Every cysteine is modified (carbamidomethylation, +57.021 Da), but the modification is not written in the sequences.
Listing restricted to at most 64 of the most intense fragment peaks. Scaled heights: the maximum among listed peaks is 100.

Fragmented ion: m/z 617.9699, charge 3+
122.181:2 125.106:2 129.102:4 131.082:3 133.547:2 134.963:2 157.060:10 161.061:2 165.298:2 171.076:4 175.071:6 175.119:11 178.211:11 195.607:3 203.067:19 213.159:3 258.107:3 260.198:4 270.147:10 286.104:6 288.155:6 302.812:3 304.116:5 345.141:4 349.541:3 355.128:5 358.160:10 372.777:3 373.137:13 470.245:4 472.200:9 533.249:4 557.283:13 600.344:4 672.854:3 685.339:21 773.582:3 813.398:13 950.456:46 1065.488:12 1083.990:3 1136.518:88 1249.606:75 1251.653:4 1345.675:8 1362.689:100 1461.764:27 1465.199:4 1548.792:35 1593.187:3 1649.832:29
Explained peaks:
- y1, 175.119
- y4, 470.245
- y5, 557.283
- y6, 685.339
- y7, 813.398
- y8, 950.456
- y9, 1065.488
- y9 2+, 533.249
- y10, 1136.518
- y11, 1249.606
- y12, 1362.689
- y13, 1461.764
- y14, 1548.792
- y15, 1649.832
- b2, 203.067
- b3, 304.116
- y12-NH3, 1345.675
- b3-H2O, 286.104
- b4-H2O, 373.137
- b5-H2O, 472.200
- a2, 175.071
- int VL, 213.159
- int TSV-H2O, 270.147
- int TSV, 288.155
Call: SDTSVLIADHQQSASHR, 99%
Mods: none
Formula: C75H122N26O29
Monoisotopic mass: 1850.8871 Da
Explained intensity: 84%
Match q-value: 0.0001
Protein match: alpha-1,2-Mannosidase (LOC113493937, A0A7E5VHH2)
Residues: 33-49
Protein's organism: Trichoplusia ni
Precursor neutral mass: 1850.888 Da
Order not shown by the fragments: S1-D2, A14-H16

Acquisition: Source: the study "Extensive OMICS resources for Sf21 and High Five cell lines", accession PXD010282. The study's record names Spodoptera frugiperda and Trichoplusia ni. Conditions of this sample: strain: High Five; material: cells; extract: tryptic peptides, high pH reversed-phase prefractionated; method: MaxQuant Andromeda peak list, HCD FTMS. Cleaved with trypsin. Multiply charged fragments may be listed at their singly charged m/z, since the data were charge-deconvoluted.